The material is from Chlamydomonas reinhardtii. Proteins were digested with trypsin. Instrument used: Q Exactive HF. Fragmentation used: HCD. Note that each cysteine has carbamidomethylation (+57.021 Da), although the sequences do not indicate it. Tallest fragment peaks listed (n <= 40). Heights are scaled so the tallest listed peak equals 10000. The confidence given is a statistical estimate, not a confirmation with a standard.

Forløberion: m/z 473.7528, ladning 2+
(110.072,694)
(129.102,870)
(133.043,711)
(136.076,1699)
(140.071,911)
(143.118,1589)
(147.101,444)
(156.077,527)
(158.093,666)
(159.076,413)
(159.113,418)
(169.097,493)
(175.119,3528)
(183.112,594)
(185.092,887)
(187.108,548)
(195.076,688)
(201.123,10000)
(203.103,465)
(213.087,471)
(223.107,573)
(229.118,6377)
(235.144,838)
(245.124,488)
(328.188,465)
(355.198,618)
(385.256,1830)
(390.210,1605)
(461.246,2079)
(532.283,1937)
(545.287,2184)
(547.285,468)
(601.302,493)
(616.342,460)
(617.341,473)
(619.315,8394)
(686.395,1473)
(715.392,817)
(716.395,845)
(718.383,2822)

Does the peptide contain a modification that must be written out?
No.

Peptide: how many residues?
The peptide has 9 residues.

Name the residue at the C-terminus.
R, arginine.

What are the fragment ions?
175.119 -> y1 +R | 390.210 -> y3 +QS | 461.246 -> y4 +A | 532.283 -> y5 +A | 158.093 -> y1-NH3 | 245.124 -> y2-NH3 | 213.087 -> b2-H2O | 203.103 -> a2

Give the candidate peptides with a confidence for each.
TELAAAQSR (confidence 99%)

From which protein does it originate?
Uncharacterized protein (CHLRE_02g104126v5, A0A2K3E2J0), residues 516 to 524.

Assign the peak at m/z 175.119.
mz=175.119; ion=y1; description=the last residue (R), charge 1+

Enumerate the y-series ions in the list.
y1, y3, y4 and y5.